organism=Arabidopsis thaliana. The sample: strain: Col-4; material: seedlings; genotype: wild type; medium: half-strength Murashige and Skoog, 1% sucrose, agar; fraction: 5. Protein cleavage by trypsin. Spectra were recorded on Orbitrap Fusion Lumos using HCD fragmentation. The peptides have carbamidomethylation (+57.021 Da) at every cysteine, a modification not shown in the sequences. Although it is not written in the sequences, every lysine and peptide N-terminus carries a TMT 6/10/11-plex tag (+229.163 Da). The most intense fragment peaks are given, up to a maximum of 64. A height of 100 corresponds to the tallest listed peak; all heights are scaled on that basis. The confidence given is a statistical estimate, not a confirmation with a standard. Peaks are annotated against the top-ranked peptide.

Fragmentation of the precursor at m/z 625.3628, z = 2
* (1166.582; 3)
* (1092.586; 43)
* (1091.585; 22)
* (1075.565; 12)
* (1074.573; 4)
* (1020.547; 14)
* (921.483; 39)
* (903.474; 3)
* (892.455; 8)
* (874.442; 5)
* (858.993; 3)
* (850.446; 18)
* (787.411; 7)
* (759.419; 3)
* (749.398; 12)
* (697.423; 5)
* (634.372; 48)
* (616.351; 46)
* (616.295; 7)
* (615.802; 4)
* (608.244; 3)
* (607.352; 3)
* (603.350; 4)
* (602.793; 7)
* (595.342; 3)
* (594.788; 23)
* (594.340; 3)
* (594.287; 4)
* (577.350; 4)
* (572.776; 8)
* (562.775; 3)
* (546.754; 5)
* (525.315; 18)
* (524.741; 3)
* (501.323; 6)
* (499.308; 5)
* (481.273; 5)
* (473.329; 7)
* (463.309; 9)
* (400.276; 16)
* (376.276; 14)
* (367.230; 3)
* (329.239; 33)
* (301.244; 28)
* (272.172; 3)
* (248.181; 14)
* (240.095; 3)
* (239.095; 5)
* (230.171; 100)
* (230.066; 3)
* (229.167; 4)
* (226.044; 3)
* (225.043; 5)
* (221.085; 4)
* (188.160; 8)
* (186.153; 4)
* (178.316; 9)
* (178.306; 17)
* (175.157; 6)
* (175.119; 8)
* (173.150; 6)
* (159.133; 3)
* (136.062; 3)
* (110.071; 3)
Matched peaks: {"376.276": "y1", "463.309": "y2", "577.350": "y3", "634.372": "y4", "749.398": "y5", "850.446": "y6", "921.483": "y7", "329.239": "b1", "400.276": "b2", "501.323": "b3", "616.351": "b4", "787.411": "b6", "874.442": "b7", "903.474": "y7-H2O", "301.244": "a1", "473.329": "a3", "759.419": "a6", "230.171": "intact tag"}
Candidate: VATDGNSK [confident, 99%]
Mods: only the fixed ones | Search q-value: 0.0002 | Observed mass: 1248.711 Da